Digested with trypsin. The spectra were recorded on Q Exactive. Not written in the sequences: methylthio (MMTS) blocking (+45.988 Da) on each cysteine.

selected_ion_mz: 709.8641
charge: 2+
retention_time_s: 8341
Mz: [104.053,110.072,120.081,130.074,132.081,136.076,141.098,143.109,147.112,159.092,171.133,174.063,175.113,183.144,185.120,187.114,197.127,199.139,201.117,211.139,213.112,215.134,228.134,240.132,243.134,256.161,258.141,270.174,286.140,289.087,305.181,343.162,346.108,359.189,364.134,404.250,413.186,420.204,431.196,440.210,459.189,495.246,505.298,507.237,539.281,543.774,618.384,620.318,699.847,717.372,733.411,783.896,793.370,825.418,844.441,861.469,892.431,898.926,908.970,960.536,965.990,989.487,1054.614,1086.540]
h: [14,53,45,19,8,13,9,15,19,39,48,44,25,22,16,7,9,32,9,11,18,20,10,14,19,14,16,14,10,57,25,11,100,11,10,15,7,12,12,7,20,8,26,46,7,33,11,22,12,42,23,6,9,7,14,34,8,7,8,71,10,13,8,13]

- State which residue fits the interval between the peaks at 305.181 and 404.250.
  Subtraction gives 99.069, which matches the residue mass of valine (V) (99.068).

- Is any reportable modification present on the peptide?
  Reportable modification: yes; acetylation on the N-terminus.

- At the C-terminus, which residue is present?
  Lysine, i.e. K.

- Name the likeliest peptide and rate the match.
  [Acetyl]-MDGIVQDITVGTK
Chance of being right: 0.99

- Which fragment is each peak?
  imm(M) 104.053, y1 147.112, int DGI 286.140, b2 289.087, y3 305.181, int VQD 343.162, b3 346.108, y4 404.250, a4 431.196, b4 459.189, y5 505.298, y6 618.384, y7 733.411, y8-NH3 844.441, y8 861.469, y9 960.536

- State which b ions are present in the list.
  b2, b3 and b4.

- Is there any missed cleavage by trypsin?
  There are none.